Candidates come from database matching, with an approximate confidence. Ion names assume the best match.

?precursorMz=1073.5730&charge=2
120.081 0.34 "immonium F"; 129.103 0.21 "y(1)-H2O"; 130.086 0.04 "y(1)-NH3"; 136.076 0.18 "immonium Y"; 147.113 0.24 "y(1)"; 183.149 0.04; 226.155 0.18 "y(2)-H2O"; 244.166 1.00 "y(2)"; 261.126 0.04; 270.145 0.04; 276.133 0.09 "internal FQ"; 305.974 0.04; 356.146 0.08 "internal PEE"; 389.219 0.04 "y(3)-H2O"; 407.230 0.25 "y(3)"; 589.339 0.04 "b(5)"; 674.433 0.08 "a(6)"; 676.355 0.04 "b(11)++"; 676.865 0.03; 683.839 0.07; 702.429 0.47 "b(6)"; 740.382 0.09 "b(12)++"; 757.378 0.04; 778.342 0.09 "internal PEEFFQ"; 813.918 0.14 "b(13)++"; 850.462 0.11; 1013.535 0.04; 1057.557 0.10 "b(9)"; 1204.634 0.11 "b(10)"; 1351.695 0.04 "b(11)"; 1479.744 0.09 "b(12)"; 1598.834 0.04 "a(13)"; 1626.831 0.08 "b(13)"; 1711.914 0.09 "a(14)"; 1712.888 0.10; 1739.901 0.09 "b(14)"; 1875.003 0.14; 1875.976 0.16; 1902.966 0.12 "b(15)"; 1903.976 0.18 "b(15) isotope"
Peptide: VRYGLIPEEFFQFLYPK (near certain)
PTMs: none
Theoretical neutral mass: 2145.1299 Da
Precursor mass error: +0.7 ppm
Share of listed intensity explained: 84%
Bonds covered: 10 of 16
Protein match: ATP synthase peripheral stalk subunit b, mitochondrial (ATP5PB, P24539)
Taxon: Homo sapiens

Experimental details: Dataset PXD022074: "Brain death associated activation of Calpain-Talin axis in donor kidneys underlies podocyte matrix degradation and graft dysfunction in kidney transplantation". Sample organism: Homo sapiens. Conditions of this sample: run type: fraction series; material: kidney cortex biopsy, pooled; fraction: gel slice 20. The protease used was trypsin. Spectrometer: Q Exactive HF.